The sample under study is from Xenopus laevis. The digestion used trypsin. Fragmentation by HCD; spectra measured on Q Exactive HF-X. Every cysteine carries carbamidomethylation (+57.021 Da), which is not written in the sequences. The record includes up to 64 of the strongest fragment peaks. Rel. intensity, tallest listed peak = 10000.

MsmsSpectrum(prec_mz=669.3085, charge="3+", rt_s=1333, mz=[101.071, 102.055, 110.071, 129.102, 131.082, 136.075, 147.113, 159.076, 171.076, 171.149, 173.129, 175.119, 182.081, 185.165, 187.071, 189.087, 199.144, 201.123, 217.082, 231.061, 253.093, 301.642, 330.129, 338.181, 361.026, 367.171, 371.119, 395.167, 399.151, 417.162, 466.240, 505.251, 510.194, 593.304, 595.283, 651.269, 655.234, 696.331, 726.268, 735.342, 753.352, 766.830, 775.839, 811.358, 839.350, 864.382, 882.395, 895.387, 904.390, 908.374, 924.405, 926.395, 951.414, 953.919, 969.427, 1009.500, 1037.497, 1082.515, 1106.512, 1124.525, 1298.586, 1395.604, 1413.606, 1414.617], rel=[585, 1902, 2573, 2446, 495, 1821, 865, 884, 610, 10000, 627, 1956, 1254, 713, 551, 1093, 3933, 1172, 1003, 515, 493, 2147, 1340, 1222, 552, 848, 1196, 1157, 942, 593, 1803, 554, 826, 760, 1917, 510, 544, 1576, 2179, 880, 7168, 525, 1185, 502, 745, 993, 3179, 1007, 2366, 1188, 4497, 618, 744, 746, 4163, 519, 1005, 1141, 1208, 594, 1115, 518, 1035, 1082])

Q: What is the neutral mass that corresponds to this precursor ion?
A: With 1.00728 as the proton mass, (m/z − 1.00728) × 3 = 2004.904 Da.

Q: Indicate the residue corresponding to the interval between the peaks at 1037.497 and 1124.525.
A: gap=87.028; residue=serine (S); residue mass=87.032

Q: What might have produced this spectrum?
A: {"VVAGEHN(+0.98)TDISEGTEQYR": "almost certain, 98%"}

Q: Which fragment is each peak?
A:
175.119	y1
338.181	y2
466.240	y3
595.283	y4
696.331	y5
753.352	y6
882.395	y7
969.427	y8
1082.515	y9
1298.586	y11
1413.606	y12
775.839	y13²⁺
904.390	y16²⁺
953.919	y17²⁺
199.144	b2
593.304	b6
924.405	b9
1037.497	b10
1124.525	b11
735.342	y6-H2O
864.382	y7-H2O
951.414	y8-H2O
1395.604	y12-H2O
766.830	y13-H2O²⁺
895.387	y16-H2O²⁺
1106.512	b11-H2O
171.149	a2
1009.500	a10
131.082	int. GT-CO
159.076	int. GT
173.129	int. IS-CO
187.071	int. GE
189.087	int. N(+0.98)T-CO
201.123	int. IS
217.082	int. N(+0.98)T
253.093	int. HN(+0.98)
395.167	int. AGEH
417.162	int. EGTE
101.071	imm. Q
102.055	imm. E
110.071	imm. H
136.075	imm. Y
1414.617	y12 13C

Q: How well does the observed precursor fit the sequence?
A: Compared with the calculated m/z (669.3081), the error amounts to +0.6 ppm.